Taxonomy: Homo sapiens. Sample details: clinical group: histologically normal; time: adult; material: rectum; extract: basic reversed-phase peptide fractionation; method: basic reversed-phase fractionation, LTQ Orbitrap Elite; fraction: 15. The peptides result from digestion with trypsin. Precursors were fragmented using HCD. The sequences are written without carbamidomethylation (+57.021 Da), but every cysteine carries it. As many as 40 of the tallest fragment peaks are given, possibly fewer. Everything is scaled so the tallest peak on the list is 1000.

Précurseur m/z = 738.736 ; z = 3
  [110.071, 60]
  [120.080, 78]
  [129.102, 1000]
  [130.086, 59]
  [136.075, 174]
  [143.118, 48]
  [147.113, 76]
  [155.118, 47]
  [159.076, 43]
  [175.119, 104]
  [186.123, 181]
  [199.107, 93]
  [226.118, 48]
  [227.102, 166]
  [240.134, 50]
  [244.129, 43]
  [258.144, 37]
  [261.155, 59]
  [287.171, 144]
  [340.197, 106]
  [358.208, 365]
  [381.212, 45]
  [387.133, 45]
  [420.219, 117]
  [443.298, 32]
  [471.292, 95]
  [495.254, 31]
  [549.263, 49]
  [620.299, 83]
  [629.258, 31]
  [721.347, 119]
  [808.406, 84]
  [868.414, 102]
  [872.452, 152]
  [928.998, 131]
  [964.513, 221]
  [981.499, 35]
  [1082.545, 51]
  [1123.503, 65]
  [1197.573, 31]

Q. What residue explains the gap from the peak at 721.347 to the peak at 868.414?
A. The gap is 147.067, which matches phenylalanine (F), residue mass 147.068.

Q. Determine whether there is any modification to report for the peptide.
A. None.

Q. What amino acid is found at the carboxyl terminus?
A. Arginine, symbol R.

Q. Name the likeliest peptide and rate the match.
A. TGKAIKYVRDTLFTAESGTR
Assignment confidence: very high

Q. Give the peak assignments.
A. imm. F = 120.080, imm. Y = 136.075, b2+ = 159.076, y1+ = 175.119, GK internal = 186.123, b3+ = 287.171, b4-H2O+ = 340.197, b4+ = 358.208, y4+ = 420.219, a5+ = 443.298, b5+ = 471.292, y5+ = 549.263, y6+ = 620.299, y7+ = 721.347, y14++ = 808.406, y8+ = 868.414, y15++ = 872.452, y16++ = 928.998, y17++ = 964.513, y9+ = 981.499, y10+ = 1082.545, y11+ = 1197.573

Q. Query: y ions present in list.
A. y1, y4, y5, y6, y7, y8, y9, y10, y11, y14, y15, y16 and y17.